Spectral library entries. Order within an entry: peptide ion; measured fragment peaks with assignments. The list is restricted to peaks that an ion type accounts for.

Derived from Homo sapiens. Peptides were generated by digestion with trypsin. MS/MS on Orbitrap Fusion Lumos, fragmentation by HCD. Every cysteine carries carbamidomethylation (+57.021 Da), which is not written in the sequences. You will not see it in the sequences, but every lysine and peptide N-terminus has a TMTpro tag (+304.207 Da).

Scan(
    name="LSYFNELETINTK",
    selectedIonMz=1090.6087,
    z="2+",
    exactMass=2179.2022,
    MZ=[305.214, 390.304, 418.299, 451.320, 505.331, 552.368, 666.411, 668.395, 779.495, 815.463, 880.543, 929.505, 1009.586, 1058.548, 1082.099, 1171.634, 1300.675, 1383.713, 1401.723, 1496.796, 1762.917],
    ab=[46, 33, 94, 62, 49, 49, 100, 43, 31, 32, 55, 35, 33, 67, 38, 43, 64, 32, 51, 24, 26],
    ann=["tag ion", "a1", "b1", "y1", "b2", "y2", "y3", "b3", "y4", "b4", "y5", "b5", "y6", "b6", "precursor-17(2+)", "b7", "b8", "b9-18", "b9", "b10-18", "y12"]
)
Reliability: 99%

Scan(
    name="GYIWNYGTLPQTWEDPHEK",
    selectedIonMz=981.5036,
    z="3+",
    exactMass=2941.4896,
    MZ=[136.076, 159.092, 226.118, 235.119, 250.118, 278.113, 301.129, 305.214, 309.156, 327.166, 359.214, 362.236, 407.741, 451.320, 497.305, 525.300, 562.353, 580.363, 610.388, 622.815, 638.384, 673.340, 717.422, 757.315, 777.389, 785.895, 796.466, 814.475, 824.463, 910.511, 929.501, 938.506, 1058.544, 1073.574, 1101.569, 1158.590, 1231.648, 1241.627, 1244.624, 1259.638, 1344.728, 1345.674, 1354.711, 1372.722, 1570.782],
    ab=[13, 10, 15, 13, 3, 3, 7, 5, 6, 12, 20, 5, 27, 23, 4, 23, 3, 30, 5, 4, 54, 4, 14, 12, 3, 17, 8, 100, 25, 3, 10, 39, 10, 4, 17, 11, 3, 15, 7, 28, 5, 7, 11, 18, 22],
    ann=["immonium Y", "immonium W", "internal-PQ", "internal-PH", "internal-NY-28", "internal-NY", "internal-WN", "tag ion", "internal-PQT-18", "internal-PQT", "y3(2+)", "b1", "y4(2+)", "y1", "a2", "b2", "y2-18", "y2", "a3", "y7(2+)", "b3", "y8(2+)", "y3", "internal-PQTWED", "y10-17(2+)", "y10(2+)", "y4-18", "y4", "b4", "a5", "y5", "b5", "y6", "a6", "b6", "b7", "a8", "b8-18", "y7", "b8", "a9", "y8", "b9-18", "b9", "y10"]
)
Reliability: 99%

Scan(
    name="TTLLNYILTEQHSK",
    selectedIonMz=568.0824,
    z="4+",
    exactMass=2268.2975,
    MZ=[110.071, 136.076, 227.175, 228.134, 249.160, 250.118, 277.154, 278.113, 329.204, 338.209, 359.156, 391.197, 393.233, 393.725, 402.238, 406.262, 451.320, 457.754, 466.760, 472.240, 489.299, 507.310, 517.284, 538.352, 564.820, 573.826, 592.399, 602.384, 620.394, 630.368, 675.411, 702.894, 711.900, 733.478, 760.406, 768.920, 786.443, 803.471, 819.524, 847.521, 932.512, 1010.585, 1033.561, 1146.642],
    ab=[5, 45, 4, 11, 8, 16, 4, 10, 4, 15, 4, 11, 8, 11, 5, 8, 16, 7, 7, 3, 14, 49, 35, 46, 10, 57, 11, 10, 100, 27, 30, 4, 13, 33, 5, 8, 3, 7, 3, 52, 5, 13, 7, 5],
    ann=["immonium H", "immonium Y", "internal-LL", "internal-LN", "internal-YI-28", "internal-NY-28", "internal-YI", "internal-NY", "y3-18(2+)", "y3(2+)", "internal-TEQ", "internal-LNY", "y4-18(2+)", "y4-17(2+)", "y4(2+)", "b1", "y1", "y5-18(2+)", "y5(2+)", "internal-LTEQ", "b2-18", "b2", "y6(2+)", "y2", "y7-18(2+)", "y7(2+)", "a3", "b3-18", "b3", "y8(2+)", "y3", "y9-18(2+)", "y9(2+)", "b4", "y10-17(2+)", "y10(2+)", "y4-17", "y4", "a5", "b5", "y5", "b6", "y6", "y7"]
)
Reliability: 99%